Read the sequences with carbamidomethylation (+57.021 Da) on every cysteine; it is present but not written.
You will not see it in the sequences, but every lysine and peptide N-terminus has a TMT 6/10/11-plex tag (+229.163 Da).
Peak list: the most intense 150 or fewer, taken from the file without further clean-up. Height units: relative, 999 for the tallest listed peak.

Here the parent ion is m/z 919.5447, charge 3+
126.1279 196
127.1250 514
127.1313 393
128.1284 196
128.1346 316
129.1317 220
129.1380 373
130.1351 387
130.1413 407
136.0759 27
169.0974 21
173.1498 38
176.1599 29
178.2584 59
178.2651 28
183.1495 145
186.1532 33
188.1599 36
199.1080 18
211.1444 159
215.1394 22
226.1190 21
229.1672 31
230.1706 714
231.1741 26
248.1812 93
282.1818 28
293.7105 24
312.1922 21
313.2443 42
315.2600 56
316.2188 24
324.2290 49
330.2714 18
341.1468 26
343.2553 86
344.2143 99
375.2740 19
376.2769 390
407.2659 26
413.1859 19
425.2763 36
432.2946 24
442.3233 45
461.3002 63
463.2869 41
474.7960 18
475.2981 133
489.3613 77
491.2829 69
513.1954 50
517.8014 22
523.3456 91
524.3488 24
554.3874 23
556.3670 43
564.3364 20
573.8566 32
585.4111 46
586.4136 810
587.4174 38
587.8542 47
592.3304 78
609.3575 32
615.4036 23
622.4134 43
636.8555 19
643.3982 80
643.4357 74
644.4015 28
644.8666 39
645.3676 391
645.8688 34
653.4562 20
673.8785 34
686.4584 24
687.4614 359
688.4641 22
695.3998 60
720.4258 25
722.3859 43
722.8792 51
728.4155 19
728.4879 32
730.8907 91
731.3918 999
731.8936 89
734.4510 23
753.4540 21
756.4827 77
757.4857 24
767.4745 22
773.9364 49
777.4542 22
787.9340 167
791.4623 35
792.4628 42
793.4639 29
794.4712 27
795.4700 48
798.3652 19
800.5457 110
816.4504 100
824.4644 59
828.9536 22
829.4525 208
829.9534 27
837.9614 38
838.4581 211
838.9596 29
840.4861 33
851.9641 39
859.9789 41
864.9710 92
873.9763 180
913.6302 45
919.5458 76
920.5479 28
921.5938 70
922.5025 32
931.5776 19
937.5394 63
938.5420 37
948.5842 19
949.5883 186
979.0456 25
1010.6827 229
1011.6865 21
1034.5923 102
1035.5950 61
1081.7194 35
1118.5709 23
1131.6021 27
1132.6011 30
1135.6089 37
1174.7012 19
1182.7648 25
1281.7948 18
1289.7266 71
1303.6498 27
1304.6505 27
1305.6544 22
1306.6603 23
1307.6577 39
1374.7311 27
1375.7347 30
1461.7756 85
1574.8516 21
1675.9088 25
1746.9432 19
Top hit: NFTKPQDGDITAPLITPLK
Reliability: 99%
Modified residues: only the fixed ones; Molecular formula: C118[13C]12H213N26[15N]3O35; Bonds covered: 17 of 18; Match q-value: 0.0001; Order not fixed by the main ion series: P5-Q6
Peak annotations: {"126.1279": "tag reporter", "127.1250": "tag reporter", "127.1313": "tag reporter", "128.1284": "tag reporter", "128.1346": "tag reporter", "129.1317": "tag reporter", "129.1380": "tag reporter", "130.1351": "tag reporter", "130.1413": "tag reporter", "169.0974": "int(AP)", "183.1495": "int(PL-28)", "199.1080": "int(TP)", "211.1444": "int(PL)", "215.1394": "int(IT)", "226.1190": "int(PQ)", "230.1706": "cleaved tag", "231.1741": "cleaved tag isotope", "282.1818": "int(APL)", "293.7105": "y(3)^2", "312.1922": "int(ITP)", "316.2188": "a(1)", "324.2290": "int(PLI)", "341.1468": "int(PQD)", "344.2143": "b(1)", "376.2769": "y(1)", "425.2763": "int(PLIT)", "463.2869": "a(2)", "475.2981": "b(4)^2", "489.3613": "y(2)", "491.2829": "b(2)", "513.1954": "int(PQDGD)", "564.3364": "a(3)", "586.4136": "y(3)", "587.4174": "y(3) isotope", "587.8542": "b(6)^2", "592.3304": "b(3)", "636.8555": "b(7)-17^2", "645.3676": "b(7)^2", "645.8688": "b(7)^2 isotope", "673.8785": "b(8)^2", "687.4614": "y(4)", "688.4641": "y(4) isotope", "722.3859": "b(9)-18^2", "722.8792": "b(9)-17^2", "731.3918": "b(9)^2", "731.8936": "b(9)^2 isotope", "734.4510": "y(12)^2", "787.9340": "b(10)^2", "800.5457": "y(5)", "829.4525": "b(11)-18^2", "829.9534": "b(11)-18^2 isotope", "838.4581": "b(11)^2", "838.9596": "b(11)^2 isotope", "864.9710": "b(12)-18^2", "873.9763": "b(12)^2", "913.6302": "y(6)", "921.5938": "a(4)", "922.5025": "b(13)^2", "931.5776": "b(4)-18", "949.5883": "b(4)", "979.0456": "b(14)^2", "1010.6827": "y(7)", "1011.6865": "y(7) isotope", "1081.7194": "y(8)", "1174.7012": "b(6)", "1182.7648": "y(9)", "1289.7266": "b(7)", "1461.7756": "b(9)", "1574.8516": "b(10)", "1675.9088": "b(11)", "1746.9432": "b(12)"}
Likely interfering peptide: LVNSLYPEGSKPVKVPENPPSMVFK, charge 4, m/z 919.04; its peaks: b(2) 442.3233, y(2) 523.3456, b(3) 556.3670, y(3) 622.4134, b(4) 643.3982, y(4) 753.4540, b(5) 756.4827, y(5) 840.4861, b(6) 919.5458, y(6) 937.5394, y(7) 1034.5923, y(10) 1374.7311

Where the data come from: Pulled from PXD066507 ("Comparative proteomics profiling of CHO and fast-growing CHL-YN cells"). Sample organism: Cricetulus griseus. Recorded for this sample: tmt channels: CHO-K1-IgG cells, CHL-YN-IgG cells, lung tissue (triplicates); fraction: 24. Enzyme: trypsin. Acquisition details: instrument Orbitrap Fusion Lumos, fragmentation HCD.